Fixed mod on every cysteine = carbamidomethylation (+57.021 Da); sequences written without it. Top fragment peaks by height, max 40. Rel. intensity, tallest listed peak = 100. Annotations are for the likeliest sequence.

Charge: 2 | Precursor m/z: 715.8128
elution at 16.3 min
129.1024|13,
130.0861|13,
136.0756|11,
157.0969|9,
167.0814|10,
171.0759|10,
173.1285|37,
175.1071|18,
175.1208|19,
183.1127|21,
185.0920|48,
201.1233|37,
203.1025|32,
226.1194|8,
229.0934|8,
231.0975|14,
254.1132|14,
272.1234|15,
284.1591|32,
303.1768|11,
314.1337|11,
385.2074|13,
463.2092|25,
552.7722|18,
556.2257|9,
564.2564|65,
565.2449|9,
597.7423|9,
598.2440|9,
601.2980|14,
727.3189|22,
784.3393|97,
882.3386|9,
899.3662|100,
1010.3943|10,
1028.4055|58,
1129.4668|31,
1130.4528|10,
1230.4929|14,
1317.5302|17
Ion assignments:
- immonium Y, 136.0756
- a_2, 173.1285
- int(TT-CO), 175.1071
- y_1, 175.1208
- b_2-H2O, 183.1127
- int(TT-H2O), 185.0920
- b_2, 201.1233
- int(TT), 203.1025
- int(TE), 231.0975
- b_3-H2O, 284.1591
- y_2, 303.1768
- b_4-H2O, 385.2074
- y_3, 463.2092
- y_9-H2O²⁺, 556.2257
- y_4, 564.2564
- y_5, 727.3189
- y_6, 784.3393
- y_7-NH3, 882.3386
- y_7, 899.3662
- y_8-H2O, 1010.3943
- y_8, 1028.4055
- y_9, 1129.4668
- y_10, 1230.4929
- y_11, 1317.5302
Top candidate: ISTTEN(+0.98)GYTCQR
Reliability: 99%
PTMs: deamidation on N6; Molecular formula: C57H91N17O24S; Intensity explained: 80%; Backbone bonds with an ion: 11 of 11; Protein match: Plasminogen (plg, A0A1S3S8H0); Protein positions: 196-207; Organism: Salmo salar; Order taken from the database: none

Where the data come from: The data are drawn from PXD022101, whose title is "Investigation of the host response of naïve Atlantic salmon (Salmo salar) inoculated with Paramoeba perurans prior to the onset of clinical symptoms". Sample from Salmo salar. The protease used was trypsin. Fragmentation was carried out by HCD, with Q Exactive as the instrument.